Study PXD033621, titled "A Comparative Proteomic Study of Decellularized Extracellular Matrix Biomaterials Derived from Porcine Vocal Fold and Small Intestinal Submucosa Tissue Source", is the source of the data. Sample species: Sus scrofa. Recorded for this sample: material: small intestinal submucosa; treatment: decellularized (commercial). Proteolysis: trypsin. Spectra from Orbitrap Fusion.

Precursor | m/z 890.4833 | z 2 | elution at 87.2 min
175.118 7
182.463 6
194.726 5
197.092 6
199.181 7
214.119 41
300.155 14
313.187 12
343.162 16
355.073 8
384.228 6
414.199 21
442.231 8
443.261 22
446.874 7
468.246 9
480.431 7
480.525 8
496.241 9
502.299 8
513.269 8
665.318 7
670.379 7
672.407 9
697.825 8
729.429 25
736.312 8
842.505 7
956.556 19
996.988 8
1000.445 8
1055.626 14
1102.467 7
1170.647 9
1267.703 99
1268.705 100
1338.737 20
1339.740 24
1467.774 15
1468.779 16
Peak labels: 502.299 = y5, 672.407 = y7, 729.429 = y8, 842.505 = y9, 956.556 = y10, 1055.626 = y11, 1170.647 = y12, 1267.703 = y13, 1338.737 = y14, 1467.774 = y15, 214.119 = b2, 313.187 = b3, 442.231 = b4, 513.269 = b5, 197.092 = b2-17, 496.241 = b5-17, 300.155 = internal-VEA, 343.162 = internal-NVE, 384.228 = internal-VNIG, 414.199 = internal-NVEA, 1268.705 = y13 iso1, 1339.740 = y14 iso1, 1468.779 = y15 iso1
Leading candidate: VNVEAPDVNIGGLAGNLK
Confidence: 0.99
Modified residues: none; Error: -0.3 ppm; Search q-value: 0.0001; Measured neutral mass: 1778.952 Da; Order taken from the database: V1-N2, G12-L13, A14-K18